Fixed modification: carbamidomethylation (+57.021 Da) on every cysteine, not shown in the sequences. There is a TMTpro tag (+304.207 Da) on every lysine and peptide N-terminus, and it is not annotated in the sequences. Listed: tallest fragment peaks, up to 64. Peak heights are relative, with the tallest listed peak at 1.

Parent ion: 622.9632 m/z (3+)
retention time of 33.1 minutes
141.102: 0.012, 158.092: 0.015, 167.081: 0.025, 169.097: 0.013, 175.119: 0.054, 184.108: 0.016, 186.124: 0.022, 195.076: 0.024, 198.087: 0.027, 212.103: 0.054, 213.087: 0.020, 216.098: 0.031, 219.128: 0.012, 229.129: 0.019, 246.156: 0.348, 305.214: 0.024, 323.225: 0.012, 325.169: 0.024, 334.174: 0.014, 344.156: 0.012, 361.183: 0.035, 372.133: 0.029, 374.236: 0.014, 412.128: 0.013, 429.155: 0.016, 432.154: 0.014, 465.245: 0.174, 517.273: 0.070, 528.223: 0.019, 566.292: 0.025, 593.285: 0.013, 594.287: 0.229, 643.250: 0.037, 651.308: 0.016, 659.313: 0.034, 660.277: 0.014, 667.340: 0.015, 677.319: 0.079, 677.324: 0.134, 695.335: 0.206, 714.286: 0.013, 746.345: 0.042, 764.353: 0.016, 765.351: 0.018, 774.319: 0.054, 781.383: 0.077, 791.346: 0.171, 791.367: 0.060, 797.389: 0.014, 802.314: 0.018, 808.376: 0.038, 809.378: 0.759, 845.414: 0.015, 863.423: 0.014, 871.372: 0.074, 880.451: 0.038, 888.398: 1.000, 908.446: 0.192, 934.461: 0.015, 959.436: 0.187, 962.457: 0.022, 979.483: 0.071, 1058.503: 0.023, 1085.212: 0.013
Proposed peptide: CETNVAPNCGVDAR (99%)
Formula: C68[13C]7H124N22[15N]2O27S2 | Monoisotopic mass: 1865.8685 Da | Precursor mass error: -0.4 ppm | Intensity explained: 89% | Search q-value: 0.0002
Identified fragments: {"888.398": "y8", "809.378": "b4", "246.156": "y2", "594.287": "b2", "695.335": "b3", "908.446": "b5", "959.436": "y9", "465.245": "b1", "791.346": "y7", "677.324": "b3-18", "781.383": "a4", "871.372": "y8-17", "979.483": "b6", "517.273": "y5", "791.367": "b4-18", "212.103": "int. PN", "175.119": "y1", "774.319": "y7-17", "880.451": "a5", "643.250": "int. PNCGVD", "361.183": "y3", "216.098": "int. TN", "372.133": "int. PNC", "198.087": "int. TN-18", "566.292": "a2", "305.214": "intact tag", "1058.503": "y10", "962.457": "b6-17", "229.129": "y2-17", "528.223": "int. PNCGV", "429.155": "int. PNCG", "184.108": "int. PN-28", "158.092": "y1-17", "667.340": "a3", "432.154": "int. CGVD", "660.277": "y6-17", "169.097": "int. AP", "141.102": "int. AP-28", "344.156": "y3-17"}

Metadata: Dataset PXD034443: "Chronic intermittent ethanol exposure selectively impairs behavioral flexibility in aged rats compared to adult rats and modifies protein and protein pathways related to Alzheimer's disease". The sample under study is from Rattus norvegicus. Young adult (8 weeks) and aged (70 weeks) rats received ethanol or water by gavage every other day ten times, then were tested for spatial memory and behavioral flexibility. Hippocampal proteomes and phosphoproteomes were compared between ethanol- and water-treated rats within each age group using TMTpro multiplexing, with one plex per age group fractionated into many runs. Sample details: material: hippocampus; time: aged (70 weeks old at start); tmt mix: ethanol gavage and water gavage rats; fraction: 10. Digestion of the proteins employed trypsin. The experiment used Q Exactive HF as its mass spectrometer.